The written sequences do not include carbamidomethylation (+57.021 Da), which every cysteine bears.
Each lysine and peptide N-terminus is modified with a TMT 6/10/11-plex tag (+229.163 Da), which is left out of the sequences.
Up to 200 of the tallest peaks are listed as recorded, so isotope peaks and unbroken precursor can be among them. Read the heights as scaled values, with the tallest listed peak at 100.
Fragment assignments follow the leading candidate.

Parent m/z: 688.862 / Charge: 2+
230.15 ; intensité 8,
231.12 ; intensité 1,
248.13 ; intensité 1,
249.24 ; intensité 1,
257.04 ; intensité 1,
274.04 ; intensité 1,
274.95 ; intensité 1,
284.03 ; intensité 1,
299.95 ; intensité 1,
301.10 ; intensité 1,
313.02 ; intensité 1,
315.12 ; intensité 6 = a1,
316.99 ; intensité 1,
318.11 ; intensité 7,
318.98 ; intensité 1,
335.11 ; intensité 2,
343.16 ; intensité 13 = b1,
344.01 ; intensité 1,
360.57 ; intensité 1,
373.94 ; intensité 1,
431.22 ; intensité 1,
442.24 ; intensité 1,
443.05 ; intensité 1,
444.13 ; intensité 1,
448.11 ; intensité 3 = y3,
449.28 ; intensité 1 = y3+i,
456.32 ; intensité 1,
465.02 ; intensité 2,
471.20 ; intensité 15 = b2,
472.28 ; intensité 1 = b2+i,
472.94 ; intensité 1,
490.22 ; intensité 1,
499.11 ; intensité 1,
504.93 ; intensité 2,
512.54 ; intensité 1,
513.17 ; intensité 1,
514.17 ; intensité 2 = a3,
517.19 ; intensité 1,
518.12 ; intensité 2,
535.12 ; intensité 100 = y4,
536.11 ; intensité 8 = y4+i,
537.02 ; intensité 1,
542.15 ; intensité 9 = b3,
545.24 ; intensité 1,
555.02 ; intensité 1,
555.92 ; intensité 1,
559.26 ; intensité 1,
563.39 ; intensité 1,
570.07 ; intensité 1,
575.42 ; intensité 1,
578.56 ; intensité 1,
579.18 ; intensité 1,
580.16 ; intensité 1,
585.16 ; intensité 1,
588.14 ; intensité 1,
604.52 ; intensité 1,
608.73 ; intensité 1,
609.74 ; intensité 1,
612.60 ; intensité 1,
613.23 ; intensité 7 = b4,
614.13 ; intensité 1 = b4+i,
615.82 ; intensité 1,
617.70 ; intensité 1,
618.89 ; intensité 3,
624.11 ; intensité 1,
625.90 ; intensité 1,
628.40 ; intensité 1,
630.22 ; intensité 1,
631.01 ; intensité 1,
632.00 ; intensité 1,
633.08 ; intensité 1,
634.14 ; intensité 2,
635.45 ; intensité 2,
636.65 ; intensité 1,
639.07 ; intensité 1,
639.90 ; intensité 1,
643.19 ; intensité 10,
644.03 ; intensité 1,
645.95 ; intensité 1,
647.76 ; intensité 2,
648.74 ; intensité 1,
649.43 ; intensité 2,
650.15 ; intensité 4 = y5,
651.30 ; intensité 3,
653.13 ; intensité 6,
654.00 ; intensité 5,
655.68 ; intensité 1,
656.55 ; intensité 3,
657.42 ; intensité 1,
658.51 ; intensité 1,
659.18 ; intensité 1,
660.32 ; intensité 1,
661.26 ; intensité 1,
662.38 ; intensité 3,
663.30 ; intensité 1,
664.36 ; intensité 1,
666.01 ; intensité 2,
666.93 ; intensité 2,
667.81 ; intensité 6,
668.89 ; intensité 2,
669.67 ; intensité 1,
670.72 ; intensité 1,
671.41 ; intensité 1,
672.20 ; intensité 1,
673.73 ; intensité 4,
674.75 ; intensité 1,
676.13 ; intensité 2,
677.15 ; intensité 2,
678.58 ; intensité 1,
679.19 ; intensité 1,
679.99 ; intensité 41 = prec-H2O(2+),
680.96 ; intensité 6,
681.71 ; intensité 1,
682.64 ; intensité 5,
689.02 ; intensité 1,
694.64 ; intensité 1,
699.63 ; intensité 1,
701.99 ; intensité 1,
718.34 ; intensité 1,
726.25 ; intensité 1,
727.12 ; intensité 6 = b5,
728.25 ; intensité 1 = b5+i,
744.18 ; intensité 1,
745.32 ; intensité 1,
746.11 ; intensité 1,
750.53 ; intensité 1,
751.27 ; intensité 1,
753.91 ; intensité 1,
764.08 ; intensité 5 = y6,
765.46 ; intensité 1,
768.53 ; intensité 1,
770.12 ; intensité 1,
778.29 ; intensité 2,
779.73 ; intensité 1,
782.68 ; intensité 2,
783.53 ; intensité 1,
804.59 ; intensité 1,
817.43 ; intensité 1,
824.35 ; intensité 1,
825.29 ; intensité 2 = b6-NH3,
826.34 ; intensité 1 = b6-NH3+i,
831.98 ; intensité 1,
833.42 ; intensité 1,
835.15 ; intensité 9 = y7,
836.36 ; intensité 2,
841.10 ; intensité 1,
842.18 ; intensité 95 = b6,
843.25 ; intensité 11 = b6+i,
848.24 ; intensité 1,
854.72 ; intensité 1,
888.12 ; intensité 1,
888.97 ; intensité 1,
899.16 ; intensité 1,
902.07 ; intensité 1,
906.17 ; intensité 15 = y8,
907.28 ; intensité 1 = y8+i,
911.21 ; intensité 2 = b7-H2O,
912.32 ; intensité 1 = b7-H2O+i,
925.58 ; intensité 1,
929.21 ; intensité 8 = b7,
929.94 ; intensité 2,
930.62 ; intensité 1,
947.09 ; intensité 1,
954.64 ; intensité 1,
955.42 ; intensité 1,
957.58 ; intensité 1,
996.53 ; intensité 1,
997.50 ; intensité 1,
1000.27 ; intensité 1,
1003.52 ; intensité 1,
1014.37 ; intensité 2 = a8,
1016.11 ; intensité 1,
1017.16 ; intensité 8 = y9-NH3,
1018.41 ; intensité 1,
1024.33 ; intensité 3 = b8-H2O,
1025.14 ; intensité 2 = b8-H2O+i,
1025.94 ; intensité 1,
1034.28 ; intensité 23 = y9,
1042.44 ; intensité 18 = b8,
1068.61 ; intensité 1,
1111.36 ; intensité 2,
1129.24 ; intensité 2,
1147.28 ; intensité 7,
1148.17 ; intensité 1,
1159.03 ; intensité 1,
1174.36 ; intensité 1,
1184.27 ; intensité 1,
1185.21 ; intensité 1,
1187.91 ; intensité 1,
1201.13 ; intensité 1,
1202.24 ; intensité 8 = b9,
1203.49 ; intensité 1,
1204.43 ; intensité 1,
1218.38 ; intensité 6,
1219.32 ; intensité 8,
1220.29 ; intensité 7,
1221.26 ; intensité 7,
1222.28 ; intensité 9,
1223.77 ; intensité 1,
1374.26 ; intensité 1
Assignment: LQAANDSICR [firm, 99%]
PTMs: only the fixed ones
Theoretical neutral mass: 1375.7081 Da
Bonds covered: 9 of 9
Protein: Biogenesis of lysosome-related organelles complex 1 subunit 5 (Bloc1s5, Q8R015)
Taxon: Mus musculus
Observed mass: 1375.709 Da

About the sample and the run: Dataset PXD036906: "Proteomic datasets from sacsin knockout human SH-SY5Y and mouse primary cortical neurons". Organism(s): Mus musculus. The proteins had been digested by trypsin. Fragmentation type: CID. Expect fragment mass errors of up to 0.5 m/z.